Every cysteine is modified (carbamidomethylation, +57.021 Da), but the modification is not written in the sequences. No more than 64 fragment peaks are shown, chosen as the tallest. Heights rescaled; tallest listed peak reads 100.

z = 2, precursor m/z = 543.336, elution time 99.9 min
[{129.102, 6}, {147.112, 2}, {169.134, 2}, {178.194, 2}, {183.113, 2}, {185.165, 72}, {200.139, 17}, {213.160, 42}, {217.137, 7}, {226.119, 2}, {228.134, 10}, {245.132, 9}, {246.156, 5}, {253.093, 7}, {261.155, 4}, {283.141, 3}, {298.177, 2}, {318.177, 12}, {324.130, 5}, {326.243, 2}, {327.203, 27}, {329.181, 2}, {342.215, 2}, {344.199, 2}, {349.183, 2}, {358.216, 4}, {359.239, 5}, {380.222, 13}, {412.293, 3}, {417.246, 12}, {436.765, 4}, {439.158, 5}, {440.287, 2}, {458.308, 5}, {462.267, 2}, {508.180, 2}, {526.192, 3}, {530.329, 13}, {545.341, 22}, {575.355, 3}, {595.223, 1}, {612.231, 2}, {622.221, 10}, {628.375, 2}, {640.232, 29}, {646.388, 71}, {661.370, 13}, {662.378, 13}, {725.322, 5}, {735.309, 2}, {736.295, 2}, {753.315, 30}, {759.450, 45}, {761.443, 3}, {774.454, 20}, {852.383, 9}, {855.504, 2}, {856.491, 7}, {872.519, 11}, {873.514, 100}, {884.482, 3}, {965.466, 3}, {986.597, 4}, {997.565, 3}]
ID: VINITSVLGR(me)
Estimated confidence: probable, 90%
Not ruled out: none
Molecular formula: C48H88N14O14 | Bond coverage: 8 of 9 | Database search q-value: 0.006 | From protein: Retinol dehydrogenase 5 (RDH5, Q92781) | Protein positions: 158-167 | Protein's organism: Homo sapiens | Precursor neutral mass: 1084.657 Da | Stretches of unproven order: G9-R10
Fragment annotation: 246.156 is y(2), 359.239 is y(3), 458.308 is y(4), 545.341 is y(5), 646.388 is y(6), 873.514 is y(8), 986.597 is y(9), 213.160 is b(2), 327.203 is b(3), 440.287 is b(4), 342.215 is y(3)-NH3, 855.504 is y(8)-H2O, 856.491 is y(8)-NH3, 185.165 is a(2), 412.293 is a(4), 200.139 is int(IN-CO), 228.134 is int(IN), 329.181 is int(NIT)

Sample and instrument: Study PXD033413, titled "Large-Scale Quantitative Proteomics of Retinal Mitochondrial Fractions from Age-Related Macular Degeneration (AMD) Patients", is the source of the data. Species: Homo sapiens. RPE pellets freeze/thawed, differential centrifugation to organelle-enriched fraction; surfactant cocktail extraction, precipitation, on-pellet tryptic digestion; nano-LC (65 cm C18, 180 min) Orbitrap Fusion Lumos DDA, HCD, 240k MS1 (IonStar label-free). Sample conditions: material: retinal pigment epithelium, organelle-enriched fraction; clinical group: no AMD (Minnesota Grading System stage 1). The sample was digested using trypsin. Recorded on Orbitrap Fusion Lumos.